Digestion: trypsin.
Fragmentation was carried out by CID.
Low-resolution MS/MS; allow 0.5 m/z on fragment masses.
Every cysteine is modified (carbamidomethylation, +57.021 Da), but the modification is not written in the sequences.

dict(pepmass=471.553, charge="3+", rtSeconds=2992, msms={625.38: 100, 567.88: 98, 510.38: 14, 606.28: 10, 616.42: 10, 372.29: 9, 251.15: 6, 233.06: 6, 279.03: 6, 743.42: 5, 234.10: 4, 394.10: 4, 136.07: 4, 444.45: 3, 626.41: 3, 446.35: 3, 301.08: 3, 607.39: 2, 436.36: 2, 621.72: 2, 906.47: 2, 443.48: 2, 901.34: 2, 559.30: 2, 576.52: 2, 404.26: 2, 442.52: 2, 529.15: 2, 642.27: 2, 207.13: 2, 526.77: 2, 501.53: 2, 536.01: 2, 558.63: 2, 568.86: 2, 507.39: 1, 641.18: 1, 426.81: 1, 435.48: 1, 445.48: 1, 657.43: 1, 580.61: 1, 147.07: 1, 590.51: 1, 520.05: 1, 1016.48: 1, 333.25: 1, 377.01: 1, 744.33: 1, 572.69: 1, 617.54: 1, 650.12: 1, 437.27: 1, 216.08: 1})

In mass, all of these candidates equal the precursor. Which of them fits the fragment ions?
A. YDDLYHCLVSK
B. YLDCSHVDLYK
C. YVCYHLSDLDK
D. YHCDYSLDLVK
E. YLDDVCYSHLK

YDDLYHCLVSK, listed as A.

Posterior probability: 99%
Labelled peaks: 446.35: y4, 606.28: y5, 743.42: y6, 372.29: y6++, 906.47: y7, 510.38: y8++, 567.88: y9++, 625.38: y10++, 279.03: b2, 394.10: b3, 616.42: y10-H2O++, 251.15: a2, 607.39: y5 13C, 744.33: y6 13C